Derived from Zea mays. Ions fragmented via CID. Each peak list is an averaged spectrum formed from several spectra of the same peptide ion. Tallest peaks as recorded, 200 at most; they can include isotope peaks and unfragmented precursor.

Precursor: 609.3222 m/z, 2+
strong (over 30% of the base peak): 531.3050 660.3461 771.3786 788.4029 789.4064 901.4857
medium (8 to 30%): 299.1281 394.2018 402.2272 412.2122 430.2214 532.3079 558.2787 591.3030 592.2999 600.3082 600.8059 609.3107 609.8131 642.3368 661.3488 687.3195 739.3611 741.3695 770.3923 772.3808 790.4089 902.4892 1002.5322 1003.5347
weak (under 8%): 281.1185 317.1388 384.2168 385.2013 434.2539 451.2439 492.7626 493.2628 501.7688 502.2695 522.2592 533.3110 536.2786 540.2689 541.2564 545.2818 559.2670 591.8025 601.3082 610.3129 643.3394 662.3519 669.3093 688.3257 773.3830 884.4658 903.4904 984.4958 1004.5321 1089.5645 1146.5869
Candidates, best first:
1. AGSTLQEPSLSK	99%
PTMs: none; Monoisotopic mass: 1216.6299 Da; Share of listed intensity explained: 88%; Cleavages seen: 8 of 11; Order not fixed by the main ion series: S9-K12
Annotated peaks: 434.2539: y4 | 531.3050: y5 | 660.3461: y6 | 788.4029: y7 | 901.4857: y8 | 451.2439: y8²⁺ | 1002.5322: y9 | 501.7688: y9²⁺ | 1089.5645: y10 | 545.2818: y10²⁺ | 1146.5869: y11 | 317.1388: b4 | 430.2214: b5 | 558.2787: b6 | 687.3195: b7 | 642.3368: y6-H2O | 770.3923: y7-H2O | 771.3786: y7-NH3 | 884.4658: y8-NH3 | 492.7626: y9-H2O²⁺ | 536.2786: y10-H2O²⁺ | 299.1281: b4-H2O | 412.2122: b5-H2O | 540.2689: b6-H2O | 541.2564: b6-NH3 | 669.3093: b7-H2O | 402.2272: a5 | 600.3082: prec-H2O²⁺ | 609.3107: prec²⁺ | 385.2013: internal PSLS | 493.2628: y9-H2O²⁺ M+1 | 502.2695: y9²⁺ M+1 | 532.3079: y5 M+1 | 533.3110: y5 M+2 | 600.8059: prec-H2O²⁺ M+1 | 601.3082: prec-H2O²⁺ M+2 | 609.8131: prec²⁺ M+1 | 610.3129: prec²⁺ M+2 | 643.3394: y6-H2O M+1 | 661.3488: y6 M+1 | 662.3519: y6 M+2 | 688.3257: b7 M+1 | 772.3808: y7-NH3 M+1 | 773.3830: y7-NH3 M+2 | 789.4064: y7 M+1 | 790.4089: y7 M+2 | 902.4892: y8 M+1 | 903.4904: y8 M+2 | 1003.5347: y9 M+1 | 1004.5321: y9 M+2